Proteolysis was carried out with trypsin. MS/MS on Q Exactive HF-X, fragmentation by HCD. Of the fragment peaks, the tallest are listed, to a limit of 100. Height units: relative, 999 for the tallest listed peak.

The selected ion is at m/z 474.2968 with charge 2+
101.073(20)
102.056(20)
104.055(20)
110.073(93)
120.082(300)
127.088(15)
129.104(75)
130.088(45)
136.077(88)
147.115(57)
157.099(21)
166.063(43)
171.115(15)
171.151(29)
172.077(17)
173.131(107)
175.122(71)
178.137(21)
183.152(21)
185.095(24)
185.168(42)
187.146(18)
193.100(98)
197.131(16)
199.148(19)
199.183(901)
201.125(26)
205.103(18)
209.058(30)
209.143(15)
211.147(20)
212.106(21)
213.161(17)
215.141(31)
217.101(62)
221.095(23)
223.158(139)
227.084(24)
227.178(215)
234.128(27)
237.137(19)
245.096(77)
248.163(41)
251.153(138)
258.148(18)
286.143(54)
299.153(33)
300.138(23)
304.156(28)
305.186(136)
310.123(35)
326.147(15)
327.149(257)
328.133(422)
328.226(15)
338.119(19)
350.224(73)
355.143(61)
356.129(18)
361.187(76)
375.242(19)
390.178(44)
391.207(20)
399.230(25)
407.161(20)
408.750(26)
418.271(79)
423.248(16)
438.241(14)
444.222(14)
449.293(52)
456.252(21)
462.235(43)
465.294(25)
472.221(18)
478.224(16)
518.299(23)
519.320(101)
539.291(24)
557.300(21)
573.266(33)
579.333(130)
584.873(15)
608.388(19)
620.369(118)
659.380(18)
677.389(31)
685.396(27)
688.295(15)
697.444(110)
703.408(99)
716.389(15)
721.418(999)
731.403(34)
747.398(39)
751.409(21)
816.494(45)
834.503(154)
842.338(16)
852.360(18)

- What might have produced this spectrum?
  IITTTLGTK
Chance of being right: 0.99

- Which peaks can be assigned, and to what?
  y1-H2O: 129.104
y1-NH3: 130.088
y1: 147.115
int(LG): 171.115
int(IT-CO): 187.146
int(IT-H2O): 197.131
a2: 199.183
y4-NH3²⁺: 201.125
int(IT): 215.141
b2: 227.178
y2: 248.163
int(TTT-H2O): 286.143
int(TTT): 304.156
y3: 305.186
b3: 328.226
y8-H2O²⁺: 408.750
y4: 418.271
precursor-H2O²⁺: 465.294
y5: 519.320
y6: 620.369
y7-H2O: 703.408
y7: 721.418
y8-H2O: 816.494
y8: 834.503

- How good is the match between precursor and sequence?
  The deviation from the calculated m/z of 474.2922 is +9.6 ppm.

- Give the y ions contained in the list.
  y1, y2, y3, y4, y5, y6, y7 and y8.

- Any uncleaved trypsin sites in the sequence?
  Missed sites: 0.